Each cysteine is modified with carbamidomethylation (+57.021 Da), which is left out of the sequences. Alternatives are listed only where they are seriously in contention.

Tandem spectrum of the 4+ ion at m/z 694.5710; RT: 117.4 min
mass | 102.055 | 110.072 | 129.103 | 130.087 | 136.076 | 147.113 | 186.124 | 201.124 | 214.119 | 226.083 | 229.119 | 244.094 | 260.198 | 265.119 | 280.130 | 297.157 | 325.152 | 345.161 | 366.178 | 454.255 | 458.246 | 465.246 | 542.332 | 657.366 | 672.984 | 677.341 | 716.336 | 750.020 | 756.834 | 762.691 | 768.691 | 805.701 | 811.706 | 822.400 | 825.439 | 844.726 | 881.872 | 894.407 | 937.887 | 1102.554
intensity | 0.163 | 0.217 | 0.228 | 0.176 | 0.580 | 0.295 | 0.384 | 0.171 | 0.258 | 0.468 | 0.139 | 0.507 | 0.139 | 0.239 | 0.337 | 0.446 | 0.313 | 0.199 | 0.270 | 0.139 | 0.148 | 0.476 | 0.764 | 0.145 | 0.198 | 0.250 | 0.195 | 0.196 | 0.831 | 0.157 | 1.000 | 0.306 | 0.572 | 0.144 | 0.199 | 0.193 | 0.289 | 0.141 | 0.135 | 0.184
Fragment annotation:
102.055: a1
110.072: Imm-H
129.103: y1-H2O
130.087: y1-NH3
147.113: y1
186.124: int. NV-CO
201.124: int. VE-CO
214.119: int. NV
226.083: b2-H2O
229.119: int. VE
244.094: b2
260.198: y2
325.152: b3-H2O
366.178: int. HLD
454.255: y8²⁺
542.332: y5
672.984: y17³⁺
768.691: y20³⁺
811.706: y21³⁺
822.400: y14²⁺
844.726: y22³⁺
Rank 1: ENVEGTECNVCREGSFHLDPANLK
ID confidence: 90%
Molecular formula: C114H179N35O42S2 | Theoretical neutral mass: 2774.2388 Da | From protein: Laminin subunit alpha-3 (LAMA3, Q16787) | Position in protein: 1428-1451 | Organism: Homo sapiens | Neutral mass: 2774.255 Da | Order taken from the database: E1-N2, G5-E7, C8-V10, C11-F16, H17-D19, P20-N22

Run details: The sample under study is from Homo sapiens. Sample details: material: colorectal tissue, microdissected cells (FFPE); clinical group: adenoma. enzyme=trypsin. Which fragmentation method? HCD.